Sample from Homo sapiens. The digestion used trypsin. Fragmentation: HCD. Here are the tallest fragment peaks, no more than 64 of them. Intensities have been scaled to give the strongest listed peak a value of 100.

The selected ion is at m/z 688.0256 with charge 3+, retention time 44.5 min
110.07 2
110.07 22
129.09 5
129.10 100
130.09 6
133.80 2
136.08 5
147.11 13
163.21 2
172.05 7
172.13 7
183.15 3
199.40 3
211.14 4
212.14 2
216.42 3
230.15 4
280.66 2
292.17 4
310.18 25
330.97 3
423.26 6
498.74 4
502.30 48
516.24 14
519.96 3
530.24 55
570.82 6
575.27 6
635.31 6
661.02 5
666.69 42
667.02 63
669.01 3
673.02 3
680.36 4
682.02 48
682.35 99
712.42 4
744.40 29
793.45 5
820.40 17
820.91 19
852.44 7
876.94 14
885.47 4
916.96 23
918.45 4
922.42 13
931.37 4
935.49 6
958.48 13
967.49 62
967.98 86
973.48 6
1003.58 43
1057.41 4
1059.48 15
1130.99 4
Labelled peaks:
- 147.11: y1
- 310.18: y2
- 423.26: y3
- 680.36: y5
- 793.45: y6
- 1003.58: y8
- 502.30: y8++
- 570.82: y9++
- 744.40: y12++
- 852.44: y14++
- 916.96: y15++
- 967.49: y16++
- 230.15: b2
- 575.27: b5
- 922.42: b8
- 1059.48: b9
- 530.24: b9++
- 635.31: b11++
- 820.40: b14++
- 876.94: b15++
- 958.48: b16++
- 129.10: y1-H2O
- 130.09: y1-NH3
- 292.17: y2-H2O
- 212.14: b2-H2O
- 666.69: precursor-CH4SO+++
- 682.02: precursor-H2O+++
- 682.35: precursor-NH3+++
- 183.15: int PL-CO
- 211.14: int PL
- 110.07: immonium H
- 136.08: immonium Y
- 667.02: precursor-CH4SO+++ iso1
- 820.91: b14++ iso1
- 967.98: y16++ iso1
Best match: KTETDM[+15.9949]SLHPLLQEIYK
Match probability: 99%
Elemental formula: C91H148N22O30S; Calculated monoisotopic mass: 2061.0452 Da; Share of listed intensity explained: 90%; Organism: Homo sapiens